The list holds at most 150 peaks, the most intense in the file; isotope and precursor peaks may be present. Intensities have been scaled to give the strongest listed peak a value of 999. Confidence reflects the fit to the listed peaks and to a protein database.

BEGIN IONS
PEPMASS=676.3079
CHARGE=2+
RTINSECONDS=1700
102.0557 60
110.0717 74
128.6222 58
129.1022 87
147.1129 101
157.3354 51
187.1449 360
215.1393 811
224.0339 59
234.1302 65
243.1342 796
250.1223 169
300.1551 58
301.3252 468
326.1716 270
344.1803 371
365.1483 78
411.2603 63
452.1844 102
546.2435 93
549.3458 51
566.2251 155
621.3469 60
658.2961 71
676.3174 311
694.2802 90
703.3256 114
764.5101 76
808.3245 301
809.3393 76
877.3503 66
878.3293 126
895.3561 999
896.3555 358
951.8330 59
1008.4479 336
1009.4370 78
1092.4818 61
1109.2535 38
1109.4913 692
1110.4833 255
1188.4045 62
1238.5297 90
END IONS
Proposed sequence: LETLSNQNSDCK
Confidence: 0.90
Calculated mass: 1350.6085 Da
Intensity explained: 71%
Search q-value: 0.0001
Protein match: ERC protein 2 (Erc2, Q6PH08)
Residues: 457-468
Precursor neutral mass: 1350.601 Da
Order taken from the database: none
Fragment matches:
y1	147.11
y2	250.12
y3	365.15
y4	452.18
y5	566.23
y6	694.28
y7	808.32
y8	895.36
y9	1008.45
y10	1109.49
y11	1238.53
b2	243.13
b3	344.18
y1-H2O	129.10
y8-H2O	877.35
y8-NH3	878.33
y10-H2O 2+	546.24
b3-H2O	326.17
a2	215.14
immonium E	102.06
y8 isotope	896.36

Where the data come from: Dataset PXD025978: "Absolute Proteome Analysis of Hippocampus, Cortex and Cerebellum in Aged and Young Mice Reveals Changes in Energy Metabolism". Sampled organism(s): Mus musculus. Sample details: strain: C57BL/10J; extract: SDS lysate, MED FASP LysC and trypsin digest. Enzyme used for proteolysis: trypsin. Instrument and fragmentation method: Q Exactive HF, HCD.